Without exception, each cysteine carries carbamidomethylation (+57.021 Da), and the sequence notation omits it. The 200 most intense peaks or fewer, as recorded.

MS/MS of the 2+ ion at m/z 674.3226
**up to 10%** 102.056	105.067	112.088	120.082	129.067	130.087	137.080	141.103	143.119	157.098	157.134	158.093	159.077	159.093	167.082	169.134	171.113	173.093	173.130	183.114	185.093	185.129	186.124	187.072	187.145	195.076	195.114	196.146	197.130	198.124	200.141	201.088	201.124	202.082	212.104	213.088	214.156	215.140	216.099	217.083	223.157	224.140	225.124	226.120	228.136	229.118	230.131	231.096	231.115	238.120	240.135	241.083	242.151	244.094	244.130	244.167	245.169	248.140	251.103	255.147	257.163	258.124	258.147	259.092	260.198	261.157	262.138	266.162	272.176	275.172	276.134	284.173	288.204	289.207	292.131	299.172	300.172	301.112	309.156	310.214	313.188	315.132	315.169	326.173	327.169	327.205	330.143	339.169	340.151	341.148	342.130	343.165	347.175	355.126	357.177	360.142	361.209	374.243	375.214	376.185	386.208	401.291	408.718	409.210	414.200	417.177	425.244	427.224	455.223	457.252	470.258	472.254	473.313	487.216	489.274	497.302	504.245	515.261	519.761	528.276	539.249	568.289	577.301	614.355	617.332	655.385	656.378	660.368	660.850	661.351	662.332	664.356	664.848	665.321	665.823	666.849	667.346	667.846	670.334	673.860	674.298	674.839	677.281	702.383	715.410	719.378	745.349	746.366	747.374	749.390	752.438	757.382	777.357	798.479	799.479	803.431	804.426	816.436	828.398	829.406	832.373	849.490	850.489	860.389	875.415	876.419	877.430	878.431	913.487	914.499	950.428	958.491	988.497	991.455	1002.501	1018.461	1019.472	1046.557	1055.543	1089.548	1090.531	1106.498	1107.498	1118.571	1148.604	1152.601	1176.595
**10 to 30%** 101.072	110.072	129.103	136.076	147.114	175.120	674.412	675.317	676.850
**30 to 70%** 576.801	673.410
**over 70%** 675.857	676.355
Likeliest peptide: EETLEELQDNK
Estimated probability: 99%
Explained intensity: 13%
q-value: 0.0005
Species: Candida albicans
Observed mass: 1346.631 Da
Peak assignments: Imm-Q at 101.072 | a1 at 102.056 | y1-H2O at 129.103 | y1-NH3 at 130.087 | y1 at 147.114 | a2 at 231.096 | b2-H2O at 241.083 | y2-NH3 at 244.130 | b2 at 259.092 | y2 at 261.157 | b3-H2O at 342.130 | b3 at 360.142 | y3 at 376.185 | y4-NH3 at 487.216 | y4 at 504.245 | y5 at 617.332 | prec-H2O^2 at 665.321 | prec-H2O^2+i at 665.823 | y6 at 746.366 | y6+i at 747.374 | y7 at 875.415 | y7+i at 876.419 | y7+2i at 877.430 | y8 at 988.497 | y9 at 1089.548

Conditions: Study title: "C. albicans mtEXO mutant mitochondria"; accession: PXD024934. Biological source: Candida albicans. Sample conditions: material: isolated mitochondria; extract: FASP trypsin digest. The proteins were cleaved with trypsin. How were the spectra acquired? On LTQ Orbitrap Elite, using HCD.